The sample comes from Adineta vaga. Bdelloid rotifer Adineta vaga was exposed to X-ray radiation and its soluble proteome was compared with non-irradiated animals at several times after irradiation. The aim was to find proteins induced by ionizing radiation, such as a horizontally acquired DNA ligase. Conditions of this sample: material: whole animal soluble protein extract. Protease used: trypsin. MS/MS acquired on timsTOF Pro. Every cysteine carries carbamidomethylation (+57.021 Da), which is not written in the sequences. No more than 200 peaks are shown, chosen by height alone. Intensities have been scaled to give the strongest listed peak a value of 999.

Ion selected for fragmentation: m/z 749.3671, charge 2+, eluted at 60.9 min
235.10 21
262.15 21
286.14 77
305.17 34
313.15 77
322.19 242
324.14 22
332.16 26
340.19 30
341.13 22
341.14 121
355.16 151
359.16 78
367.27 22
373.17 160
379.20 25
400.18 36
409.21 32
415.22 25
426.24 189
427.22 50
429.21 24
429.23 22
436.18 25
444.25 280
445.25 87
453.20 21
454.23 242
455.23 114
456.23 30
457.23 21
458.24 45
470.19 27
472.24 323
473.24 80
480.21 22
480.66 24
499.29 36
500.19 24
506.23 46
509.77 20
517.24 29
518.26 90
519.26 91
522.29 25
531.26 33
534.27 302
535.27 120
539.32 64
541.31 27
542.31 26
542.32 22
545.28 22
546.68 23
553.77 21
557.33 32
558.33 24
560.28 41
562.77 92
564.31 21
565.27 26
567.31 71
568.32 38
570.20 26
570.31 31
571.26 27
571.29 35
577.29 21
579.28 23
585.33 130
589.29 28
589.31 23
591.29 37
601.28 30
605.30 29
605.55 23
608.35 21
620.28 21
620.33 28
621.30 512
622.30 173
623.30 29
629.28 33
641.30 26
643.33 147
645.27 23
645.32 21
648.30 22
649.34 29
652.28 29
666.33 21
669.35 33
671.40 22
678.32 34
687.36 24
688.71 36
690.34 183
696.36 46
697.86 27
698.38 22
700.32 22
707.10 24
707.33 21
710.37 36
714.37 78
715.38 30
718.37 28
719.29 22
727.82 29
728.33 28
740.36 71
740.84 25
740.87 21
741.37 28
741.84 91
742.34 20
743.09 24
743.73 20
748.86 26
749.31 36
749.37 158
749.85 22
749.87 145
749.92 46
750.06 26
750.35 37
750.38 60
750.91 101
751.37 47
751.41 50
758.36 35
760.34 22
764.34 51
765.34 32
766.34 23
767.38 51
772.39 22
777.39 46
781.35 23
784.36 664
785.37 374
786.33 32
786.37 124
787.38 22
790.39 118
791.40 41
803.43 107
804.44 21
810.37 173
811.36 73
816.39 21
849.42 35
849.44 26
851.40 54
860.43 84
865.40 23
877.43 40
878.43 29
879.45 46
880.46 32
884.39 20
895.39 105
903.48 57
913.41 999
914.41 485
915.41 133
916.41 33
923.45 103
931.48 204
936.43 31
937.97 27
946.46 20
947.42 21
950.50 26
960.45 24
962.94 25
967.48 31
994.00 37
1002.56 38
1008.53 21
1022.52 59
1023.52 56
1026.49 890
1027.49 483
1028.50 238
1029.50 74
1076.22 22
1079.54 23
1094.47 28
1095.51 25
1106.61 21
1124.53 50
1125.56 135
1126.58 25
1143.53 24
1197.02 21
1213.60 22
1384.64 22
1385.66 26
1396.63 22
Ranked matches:
1) LGDSVIEYSPDFR	confident
Modified residues: none; Calculated monoisotopic mass: 1496.7147 Da; Error: +3.3 ppm; Intensity explained: 59%; Bonds covered: 9 of 12; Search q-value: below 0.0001; Precursor neutral mass: 1496.720 Da
Annotated peaks:
m/z 286.14: b3
m/z 322.19: y2
m/z 355.16: b4-H2O
m/z 359.16: internal GDSV
m/z 373.17: b4
m/z 415.22: internal DSVI
m/z 429.23: internal SVIE
m/z 444.25: a5
m/z 445.25: a5+i
m/z 454.23: b5-H2O
m/z 455.23: b5-H2O+i
m/z 472.24: b5
m/z 473.24: b5+i
m/z 517.24: y4-NH3
m/z 534.27: y4
m/z 535.27: y4+i
m/z 557.33: a6
m/z 558.33: a6+i
m/z 567.31: b6-H2O
m/z 568.32: b6-H2O+i
m/z 585.33: b6
m/z 621.30: y5
m/z 622.30: y5+i
m/z 696.36: b7-H2O
m/z 714.37: b7
m/z 740.36: precursor-H2O^2
m/z 740.84: precursor-NH3^2
m/z 749.37: precursor^2
m/z 749.87: precursor^2+i
m/z 784.36: y6
m/z 785.37: y6+i
m/z 786.37: y6+2i
m/z 877.43: b8
m/z 878.43: b8+i
m/z 895.39: y7-H2O
m/z 913.41: y7
m/z 914.41: y7+i
m/z 915.41: y7+2i
m/z 916.41: y7+3i
m/z 946.46: b9-H2O
m/z 1026.49: y8
m/z 1027.49: y8+i
m/z 1028.50: y8+2i
m/z 1029.50: y8+3i
m/z 1125.56: y9
m/z 1384.64: y12
m/z 1385.66: y12+i